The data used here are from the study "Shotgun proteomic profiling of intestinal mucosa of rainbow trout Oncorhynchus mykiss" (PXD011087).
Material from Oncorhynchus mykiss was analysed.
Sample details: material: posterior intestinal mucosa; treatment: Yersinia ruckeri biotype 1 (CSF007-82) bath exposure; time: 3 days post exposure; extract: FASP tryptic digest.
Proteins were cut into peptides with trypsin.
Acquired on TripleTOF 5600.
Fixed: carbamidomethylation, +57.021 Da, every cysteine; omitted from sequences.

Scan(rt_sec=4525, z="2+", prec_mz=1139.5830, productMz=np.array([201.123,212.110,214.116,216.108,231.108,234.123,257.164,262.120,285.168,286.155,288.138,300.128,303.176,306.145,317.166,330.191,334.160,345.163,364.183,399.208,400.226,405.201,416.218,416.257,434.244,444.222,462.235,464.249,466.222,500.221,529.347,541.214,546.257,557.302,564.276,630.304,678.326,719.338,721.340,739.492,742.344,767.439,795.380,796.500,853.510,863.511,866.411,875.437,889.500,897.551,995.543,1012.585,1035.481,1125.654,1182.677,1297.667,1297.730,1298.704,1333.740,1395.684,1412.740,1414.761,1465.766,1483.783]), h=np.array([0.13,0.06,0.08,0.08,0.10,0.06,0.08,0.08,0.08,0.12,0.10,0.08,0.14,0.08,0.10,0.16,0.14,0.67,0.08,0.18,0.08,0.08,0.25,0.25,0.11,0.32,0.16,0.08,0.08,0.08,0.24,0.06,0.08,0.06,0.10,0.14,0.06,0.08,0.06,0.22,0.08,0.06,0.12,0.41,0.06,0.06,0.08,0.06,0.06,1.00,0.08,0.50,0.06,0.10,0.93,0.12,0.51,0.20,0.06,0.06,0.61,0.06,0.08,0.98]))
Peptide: GGFTVFWADDGLDTGPILLQR
Posterior probability: 99%
PTMs: none; Precursor mass error: +3.7 ppm; Share of listed intensity explained: 64%; Backbone bonds with an ion: 14 of 20; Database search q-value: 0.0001; Neutral mass: 2277.151 Da
Assigned peaks:
y8: 897.551
y14: 1483.783
y11: 1182.677
y13: 1412.740
y12: 1297.730
y9: 1012.585
y7: 796.500
b5-H2O: 444.222
y3: 416.257
y4: 529.347
y6: 739.492
b5: 462.235
y2: 303.176
TV internal: 201.123
y2-NH3: 286.155
b7: 795.380
y10: 1125.654
GFT internal: 306.145
b8: 866.411
y9-NH3: 995.543
b3: 262.120
y2-H2O: 285.168
y14-H2O: 1465.766
a3: 234.123
y13-NH3: 1395.684